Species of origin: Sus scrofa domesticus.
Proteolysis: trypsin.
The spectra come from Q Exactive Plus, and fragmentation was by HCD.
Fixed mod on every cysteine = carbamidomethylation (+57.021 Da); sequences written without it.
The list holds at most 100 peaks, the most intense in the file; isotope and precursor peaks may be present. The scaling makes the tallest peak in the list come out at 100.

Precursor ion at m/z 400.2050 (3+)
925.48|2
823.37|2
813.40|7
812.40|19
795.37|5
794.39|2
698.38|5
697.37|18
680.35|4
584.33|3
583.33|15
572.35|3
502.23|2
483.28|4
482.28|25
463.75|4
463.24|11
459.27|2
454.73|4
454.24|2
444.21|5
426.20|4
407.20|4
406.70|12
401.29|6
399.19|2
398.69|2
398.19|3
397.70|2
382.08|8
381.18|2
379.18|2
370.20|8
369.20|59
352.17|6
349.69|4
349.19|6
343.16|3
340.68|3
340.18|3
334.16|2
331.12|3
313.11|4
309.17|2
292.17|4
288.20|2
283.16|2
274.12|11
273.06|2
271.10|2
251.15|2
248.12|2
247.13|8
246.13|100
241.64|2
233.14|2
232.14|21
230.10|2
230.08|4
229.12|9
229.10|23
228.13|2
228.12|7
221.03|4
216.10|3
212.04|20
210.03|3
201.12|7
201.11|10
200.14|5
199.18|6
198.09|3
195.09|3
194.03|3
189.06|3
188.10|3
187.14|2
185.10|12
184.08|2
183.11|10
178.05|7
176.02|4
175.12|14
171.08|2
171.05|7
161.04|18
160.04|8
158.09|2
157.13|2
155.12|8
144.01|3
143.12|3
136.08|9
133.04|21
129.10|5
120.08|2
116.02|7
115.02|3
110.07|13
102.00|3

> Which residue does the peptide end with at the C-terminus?
Arginine, i.e. R.

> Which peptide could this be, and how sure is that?
1) CILDNTIHGR, high

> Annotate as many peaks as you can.
110.07 imm H | 133.04 a1 | 158.09 y1-NH3 | 175.12 y1 | 185.10 y3++ | 188.10 internal NT-CO | 195.09 internal HG | 198.09 internal NT-H2O | 201.12 internal LD-CO | 216.10 internal NT | 229.12 internal LD | 230.08 internal DN | 232.14 y2 | 233.14 y2 M+1 | 241.64 y4++ | 246.13 a2 | 247.13 a2 M+1 | 251.15 internal IH | 274.12 b2 | 283.16 y5-H2O++ | 292.17 y5++ | 309.17 y8+++ | 313.11 internal DNT-H2O | 331.12 internal DNT | 340.18 y6-H2O++ | 340.68 y6-NH3++ | 343.16 internal LDN | 349.19 y6++ | 349.69 y6++ M+1 | 352.17 y3-NH3 | 369.20 y3 | 370.20 y3 M+1 | 397.70 y7-H2O++ | 398.19 y7-NH3++ | 398.69 y7-NH3++ M+1 | 406.70 y7++ | 407.20 y7++ M+1 | 444.21 internal LDNT | 454.24 y8-H2O++ | 454.73 y8-NH3++ | 463.24 y8++ | 463.75 y8++ M+1 | 482.28 y4 | 483.28 y4 M+1 | 502.23 b4 | 583.33 y5 | 584.33 y5 M+1 | 680.35 y6-NH3 | 697.37 y6 | 698.38 y6 M+1 | 794.39 y7-H2O | 795.37 y7-NH3 | 812.40 y7 | 813.40 y7 M+1 | 925.48 y8